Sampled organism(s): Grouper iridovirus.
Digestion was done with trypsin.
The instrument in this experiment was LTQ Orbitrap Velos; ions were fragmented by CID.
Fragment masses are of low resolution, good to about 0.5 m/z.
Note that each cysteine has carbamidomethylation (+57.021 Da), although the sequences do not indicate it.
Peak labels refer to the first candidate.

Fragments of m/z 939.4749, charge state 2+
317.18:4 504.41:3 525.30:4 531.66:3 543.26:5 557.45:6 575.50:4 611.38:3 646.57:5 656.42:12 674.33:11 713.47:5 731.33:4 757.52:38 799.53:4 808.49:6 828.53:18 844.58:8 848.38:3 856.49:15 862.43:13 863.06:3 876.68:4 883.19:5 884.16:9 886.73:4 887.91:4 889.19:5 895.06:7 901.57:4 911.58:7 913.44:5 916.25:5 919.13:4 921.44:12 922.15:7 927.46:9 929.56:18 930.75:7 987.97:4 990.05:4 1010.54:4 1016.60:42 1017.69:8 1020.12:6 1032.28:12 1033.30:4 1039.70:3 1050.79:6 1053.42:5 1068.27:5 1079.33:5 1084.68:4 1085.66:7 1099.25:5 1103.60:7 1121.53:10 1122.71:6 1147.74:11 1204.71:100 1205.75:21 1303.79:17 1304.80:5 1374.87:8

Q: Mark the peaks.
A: y3 at 317.18, b5 at 504.41, b7-H2O at 656.42, b7 at 674.33, b8-H2O at 713.47, b8 at 731.33, y7 at 757.52, y8 at 828.53, b9 at 862.43, y9-H2O at 911.58, a10 at 921.44, y9 at 929.56, y9 isotope at 930.75, y10 at 1016.60, y10 isotope at 1017.69, b12-H2O at 1103.60, b12 at 1121.53, b12 isotope at 1122.71, y11 at 1147.74, y12 at 1204.71, y12 isotope at 1205.75, y13 at 1303.79, y13 isotope at 1304.80, y14 at 1374.87

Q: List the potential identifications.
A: LMGSDAVGMSTAPETIVAK
How sure: near certain, 99%

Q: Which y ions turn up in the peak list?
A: y3, y7, y8, y9, y10, y11, y12, y13 and y14.

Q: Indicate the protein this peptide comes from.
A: purine-nucleoside phosphorylase (GIV43, Q5YBA4), residues 208 to 226.

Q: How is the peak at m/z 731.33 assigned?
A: m/z 731.33 is b8: the first 8 residues (LMGSDAVG), charge 1+.